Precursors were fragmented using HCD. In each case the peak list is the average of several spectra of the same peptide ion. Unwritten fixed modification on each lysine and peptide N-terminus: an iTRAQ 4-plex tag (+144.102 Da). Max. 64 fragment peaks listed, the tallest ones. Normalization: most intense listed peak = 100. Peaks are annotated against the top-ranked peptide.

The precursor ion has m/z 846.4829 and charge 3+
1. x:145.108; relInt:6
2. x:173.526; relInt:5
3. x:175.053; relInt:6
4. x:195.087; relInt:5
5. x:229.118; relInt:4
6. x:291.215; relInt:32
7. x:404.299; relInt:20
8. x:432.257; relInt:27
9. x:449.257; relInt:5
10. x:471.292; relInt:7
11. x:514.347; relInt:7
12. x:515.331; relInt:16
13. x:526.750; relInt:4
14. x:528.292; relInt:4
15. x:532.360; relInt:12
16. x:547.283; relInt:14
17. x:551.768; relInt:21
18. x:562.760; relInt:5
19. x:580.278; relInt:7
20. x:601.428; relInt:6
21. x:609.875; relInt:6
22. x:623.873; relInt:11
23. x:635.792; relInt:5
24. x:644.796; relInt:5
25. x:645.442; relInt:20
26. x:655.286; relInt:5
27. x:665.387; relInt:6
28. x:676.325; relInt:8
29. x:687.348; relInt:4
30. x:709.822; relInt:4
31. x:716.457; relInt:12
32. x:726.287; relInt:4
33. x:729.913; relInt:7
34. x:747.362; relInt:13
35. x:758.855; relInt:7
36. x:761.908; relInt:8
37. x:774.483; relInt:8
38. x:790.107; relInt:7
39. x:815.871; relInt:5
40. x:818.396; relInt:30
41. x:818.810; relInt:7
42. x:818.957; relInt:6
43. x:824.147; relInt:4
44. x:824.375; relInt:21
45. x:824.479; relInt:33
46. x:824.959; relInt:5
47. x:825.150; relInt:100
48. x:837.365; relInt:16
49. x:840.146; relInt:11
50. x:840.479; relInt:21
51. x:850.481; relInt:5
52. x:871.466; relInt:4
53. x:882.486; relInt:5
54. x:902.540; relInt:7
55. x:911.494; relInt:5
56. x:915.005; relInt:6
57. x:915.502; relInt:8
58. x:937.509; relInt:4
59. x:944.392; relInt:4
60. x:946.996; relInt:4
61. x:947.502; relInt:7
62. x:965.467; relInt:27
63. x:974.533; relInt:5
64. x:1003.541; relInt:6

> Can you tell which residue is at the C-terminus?
K (lysine).

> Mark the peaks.
291.215 y1 +K, 404.299 y2 +L, 532.360 y3 +Q, 645.442 y4 +I, 774.483 y5 +E, 902.540 y6 +Q, 911.494 y12²⁺, 601.428 b3 +ALK, 716.457 b4 +D, 974.533 b6 +EE, 623.873 b7²⁺ +K, 761.908 b9²⁺ +M[Oxidation]E, 882.486 b11²⁺ +LQ, 946.996 b12²⁺ +E, 1003.541 b13²⁺ +I, 514.347 y3-H2O, 515.331 y3-NH3, 825.150 precursor-CH4SO³⁺, 840.479 precursor-H2O³⁺, 145.108 cleaved tag, 947.502 b12²⁺+i

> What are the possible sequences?
ALKDEEKM[Oxidation]ELQEIQLK, probability 99%

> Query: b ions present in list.
b3, b4, b6, b7, b9, b11, b12 and b13.

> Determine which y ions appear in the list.
y1, y2, y3, y4, y5, y6 and y12.

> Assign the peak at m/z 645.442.
Peak at m/z 645.442, assigned y4: the last 4 residues (IQLK), charge 1+.